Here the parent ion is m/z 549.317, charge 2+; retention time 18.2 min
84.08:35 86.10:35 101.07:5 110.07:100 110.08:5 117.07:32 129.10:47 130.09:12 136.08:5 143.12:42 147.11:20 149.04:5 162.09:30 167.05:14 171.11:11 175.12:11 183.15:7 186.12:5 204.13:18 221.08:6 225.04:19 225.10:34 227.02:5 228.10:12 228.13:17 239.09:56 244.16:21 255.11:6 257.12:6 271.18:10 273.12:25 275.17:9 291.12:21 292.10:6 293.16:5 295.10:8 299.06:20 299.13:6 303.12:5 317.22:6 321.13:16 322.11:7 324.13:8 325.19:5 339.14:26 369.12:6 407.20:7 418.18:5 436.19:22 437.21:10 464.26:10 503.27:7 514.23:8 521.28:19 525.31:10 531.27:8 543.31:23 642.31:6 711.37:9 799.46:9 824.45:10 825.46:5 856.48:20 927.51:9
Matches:
1. GLGAGAKPEIGK	0.99
Modified residues: none
Calculated mass: 1096.6241 Da
Protein match: Cell division protein FtsZ (ftsZ, A0A0K2G883)
Taxon: Nitrospira moscoviensis
Neutral mass: 1096.619 Da
Order taken from the database: G1-L2, G5-K7, P8-E9
Fragment matches:
84.08 35 Imm-K-NH3
86.10 35 Imm-L/I
101.07 5 unknown
110.07 100 unknown
110.08 5 unknown
117.07 32 unknown
129.10 47 y1-H2O
130.09 12 y1-NH3
136.08 5 unknown
143.12 42 a2
147.11 20 y1
149.04 5 unknown
162.09 30 unknown
167.05 14 unknown
171.11 11 b2
175.12 11 unknown
183.15 7 unknown
186.12 5 y2-H2O
204.13 18 y2
221.08 6 unknown
225.04 19 unknown
225.10 34 unknown
227.02 5 unknown
228.10 12 unknown
228.13 17 b3
239.09 56 unknown
244.16 21 unknown
255.11 6 unknown
257.12 6 int GAGA
271.18 10 unknown
273.12 25 unknown
275.17 9 unknown
291.12 21 unknown
292.10 6 unknown
293.16 5 unknown
295.10 8 unknown
299.06 20 unknown
299.13 6 unknown
303.12 5 unknown
317.22 6 y3
321.13 16 unknown
322.11 7 unknown
324.13 8 unknown
325.19 5 unknown
339.14 26 unknown
369.12 6 unknown
407.20 7 unknown
418.18 5 unknown
436.19 22 unknown
437.21 10 unknown
464.26 10 y10++
503.27 7 unknown
514.23 8 unknown
521.28 19 unknown
525.31 10 y5-H2O
531.27 8 unknown
543.31 23 y5
642.31 6 unknown
711.37 9 unknown
799.46 9 y8
824.45 10 unknown
825.46 5 unknown
856.48 20 unknown
927.51 9 y10

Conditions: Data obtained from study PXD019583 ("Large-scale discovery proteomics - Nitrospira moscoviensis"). The sample was prepared from Nitrospira moscoviensis. Sample details: run type: fraction series; strain: M-1; genome: NZ_CP011801.1; material: cells; medium: NOB mineral salts medium with nitrite; setting: membrane bioreactor, steady state; extract: soluble protein fraction, high pH reversed-phase fractionated; fraction: high pH fraction 3. Protease for the digest: trypsin. Acquisition instrument: Q Exactive.